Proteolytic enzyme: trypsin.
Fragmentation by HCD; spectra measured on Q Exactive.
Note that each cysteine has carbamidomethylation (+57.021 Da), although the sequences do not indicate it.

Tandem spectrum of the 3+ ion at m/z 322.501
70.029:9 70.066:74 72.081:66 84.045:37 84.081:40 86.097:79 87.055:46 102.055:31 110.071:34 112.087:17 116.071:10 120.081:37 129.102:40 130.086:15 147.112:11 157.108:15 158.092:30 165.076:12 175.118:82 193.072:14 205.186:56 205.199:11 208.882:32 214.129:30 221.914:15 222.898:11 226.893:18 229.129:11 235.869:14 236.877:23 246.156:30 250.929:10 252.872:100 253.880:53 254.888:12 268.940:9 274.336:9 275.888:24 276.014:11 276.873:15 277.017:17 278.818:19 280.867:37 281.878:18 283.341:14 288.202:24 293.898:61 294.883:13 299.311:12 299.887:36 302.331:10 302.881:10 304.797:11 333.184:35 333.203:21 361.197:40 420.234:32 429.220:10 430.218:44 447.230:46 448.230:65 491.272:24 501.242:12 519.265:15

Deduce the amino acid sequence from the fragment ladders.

With a charge of 3+, the precursor at m/z 322.501 amounts to 964.481 Da as a neutral molecule.

y series, read from the C-terminus, beginning at water plus a proton (19.018):
y1 175.118: +156.100 = R
y2 246.156: +71.038 = A
y3 333.184: +87.028 = S
y4 447.230: +114.046 = N
Delta mass, final y ion to intact peptide (MH+): 518.26 = unidentified residues

b ions in order from the N-terminus, measured from a proton (1.007):
b2 214.129: +213.122 = a gap that may be G + R, or N + V (this step gives no order)
b3 361.197: +147.068 = F
b4 448.230: +87.033 = S
b5 519.265: +71.035 = A

Result: {213.122}FSANSAR, incomplete where a mass is shown.

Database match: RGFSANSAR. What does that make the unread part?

RG accounts for the 213.122 gap (calc. 213.123).
The peptide's calculated mass is 964.484 Da.

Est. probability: 99%
Peaks accounted for:
immonium N 87.055
immonium R-NH3 112.087
immonium F 120.081
y1-H2O 157.108
y1-NH3 158.092
y1 175.118
b2 214.129
y2-NH3 229.129
y2 246.156
y3 333.184
a3 333.203
b3 361.197
a4 420.234
y4-H2O 429.220
b4-H2O 430.218
y4 447.230
b4 448.230
a5 491.272
y5-NH3 501.242
b5 519.265